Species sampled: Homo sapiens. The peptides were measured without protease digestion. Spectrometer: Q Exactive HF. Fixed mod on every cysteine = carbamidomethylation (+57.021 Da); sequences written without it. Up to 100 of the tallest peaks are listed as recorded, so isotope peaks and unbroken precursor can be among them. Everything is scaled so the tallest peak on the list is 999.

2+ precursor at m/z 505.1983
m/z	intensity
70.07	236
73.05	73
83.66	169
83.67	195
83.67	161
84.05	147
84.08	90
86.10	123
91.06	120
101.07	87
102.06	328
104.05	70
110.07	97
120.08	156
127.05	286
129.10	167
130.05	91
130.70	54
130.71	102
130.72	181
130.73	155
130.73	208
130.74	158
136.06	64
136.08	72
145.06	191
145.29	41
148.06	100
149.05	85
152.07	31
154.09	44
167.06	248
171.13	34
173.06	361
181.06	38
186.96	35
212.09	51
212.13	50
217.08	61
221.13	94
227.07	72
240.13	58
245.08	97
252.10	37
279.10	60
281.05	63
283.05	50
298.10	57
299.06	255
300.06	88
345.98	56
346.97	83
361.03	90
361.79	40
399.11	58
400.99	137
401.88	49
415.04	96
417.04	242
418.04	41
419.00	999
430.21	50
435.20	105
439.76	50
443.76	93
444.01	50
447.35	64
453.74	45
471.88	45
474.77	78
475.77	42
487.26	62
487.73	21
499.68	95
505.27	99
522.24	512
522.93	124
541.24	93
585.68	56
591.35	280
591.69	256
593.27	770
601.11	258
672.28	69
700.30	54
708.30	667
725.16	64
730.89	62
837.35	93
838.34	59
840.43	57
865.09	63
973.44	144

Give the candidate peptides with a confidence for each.
GDEDASRME (very high, 99%)

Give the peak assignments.
y1 +E 148.06
y2 +M 279.10
y3 +R 435.20
y4 +S 522.24
y5 +A 593.27
y6 +D 708.30
y7 +E 837.35
b2 +GD 173.06
y1-H2O 130.05
b4-H2O 399.11
a2 145.06
internal-DASR 430.21
imm. E-H2O 84.05
imm. E 102.06
imm. M 104.05

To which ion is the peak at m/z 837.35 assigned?
m/z 837.35 = y7; the last 7 residues (EDASRME), charge 1+.

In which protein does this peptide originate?
Heat shock protein HSP 90-beta (HSP90AB1, P08238), residues 713 to 721; the same sequence is also encoded elsewhere (other genes: 1).

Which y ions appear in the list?
y1, y2, y3, y4, y5, y6 and y7.

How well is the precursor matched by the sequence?
Error +0.2 ppm vs. calculated m/z 505.1982.